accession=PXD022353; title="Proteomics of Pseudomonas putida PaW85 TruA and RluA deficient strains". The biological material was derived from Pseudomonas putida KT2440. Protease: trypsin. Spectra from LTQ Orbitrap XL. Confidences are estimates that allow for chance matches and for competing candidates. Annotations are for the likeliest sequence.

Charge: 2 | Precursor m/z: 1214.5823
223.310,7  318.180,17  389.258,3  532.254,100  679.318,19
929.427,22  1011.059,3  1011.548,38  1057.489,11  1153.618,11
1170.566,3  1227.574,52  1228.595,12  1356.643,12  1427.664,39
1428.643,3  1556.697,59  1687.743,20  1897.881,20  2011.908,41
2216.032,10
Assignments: y4 at 532.254 | y5 at 679.318 | y7 at 929.427 | y8 at 1057.489 | y9 at 1170.566 | y10 at 1227.574 | y11 at 1356.643 | y12 at 1427.664 | y13 at 1556.697 | y14 at 1687.743 | y16 at 1897.881 | y18 at 2011.908 | b3 at 318.180
Candidate: FIGVGGPLMEAEGLQSYFPMER - very high
Calculated monoisotopic mass: 2427.1603 Da
Mass error: -4.2 ppm
Explained intensity: 83%
Backbone bonds with an ion: 13 of 21
Measured neutral mass: 2427.150 Da
Order taken from the database: F1-G3, P7-L8, S16-Y17, P19-R22